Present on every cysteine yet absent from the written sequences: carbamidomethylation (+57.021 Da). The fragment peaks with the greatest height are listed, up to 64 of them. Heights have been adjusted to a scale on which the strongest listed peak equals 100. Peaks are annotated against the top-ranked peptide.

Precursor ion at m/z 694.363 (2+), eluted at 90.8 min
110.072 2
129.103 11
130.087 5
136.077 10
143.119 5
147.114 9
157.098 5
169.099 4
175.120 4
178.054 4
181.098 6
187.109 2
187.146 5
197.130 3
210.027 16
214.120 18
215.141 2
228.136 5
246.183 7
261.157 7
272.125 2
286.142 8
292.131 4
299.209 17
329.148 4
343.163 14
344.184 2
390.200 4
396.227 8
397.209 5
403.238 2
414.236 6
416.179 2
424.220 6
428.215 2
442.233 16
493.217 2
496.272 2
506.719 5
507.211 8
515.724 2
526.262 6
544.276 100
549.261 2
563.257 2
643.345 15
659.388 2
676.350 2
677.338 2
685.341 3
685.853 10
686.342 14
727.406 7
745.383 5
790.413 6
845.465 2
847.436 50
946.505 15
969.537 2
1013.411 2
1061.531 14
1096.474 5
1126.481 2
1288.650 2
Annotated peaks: 129.10 -> a2; 130.09 -> y1-NH3; 147.11 -> y1; 157.10 -> b2; 187.11 -> y2-NH3; 197.13 -> internal VP; 214.12 -> b3; 228.14 -> internal GGL; 261.16 -> y3; 272.13 -> internal DVG; 286.14 -> internal GLD; 343.16 -> internal GGLD; 390.20 -> y4; 403.24 -> internal VGFV; 414.24 -> a5; 424.22 -> y9++; 442.23 -> b5; 526.26 -> y6-H2O; 544.28 -> y6; 643.35 -> y7; 685.85 -> precursor-NH3++; 790.41 -> y8; 847.44 -> y9; 946.51 -> y10; 1061.53 -> y11; 1288.65 -> y14
Best hit: VGGLDVGFVPGEGGK 99%
Mods: none; Calculated monoisotopic mass: 1386.7143 Da; Share of listed intensity explained: 65%; Neutral mass: 1386.711 Da; Stretches of unproven order: P10-G11

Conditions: The digesting enzyme was trypsin. The mass spectrometer used for acquisition was Q Exactive.